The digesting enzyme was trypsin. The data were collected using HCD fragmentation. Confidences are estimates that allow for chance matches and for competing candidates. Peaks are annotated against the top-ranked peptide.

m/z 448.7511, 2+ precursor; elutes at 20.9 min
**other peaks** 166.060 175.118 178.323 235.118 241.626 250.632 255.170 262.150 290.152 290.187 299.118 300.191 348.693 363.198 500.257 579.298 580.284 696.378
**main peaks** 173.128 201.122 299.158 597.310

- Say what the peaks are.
  175.118  y1
262.150  y2
363.198  y3
500.257  y4
250.632  y4^2
597.310  y5
299.158  y5^2
696.378  y6
348.693  y6^2
201.122  b2
300.191  b3
241.626  y4-H2O^2
579.298  y5-H2O
580.284  y5-NH3
290.152  y5-H2O^2
173.128  a2
235.118  internal-PH

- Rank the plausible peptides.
  SLVPHTSR (99%)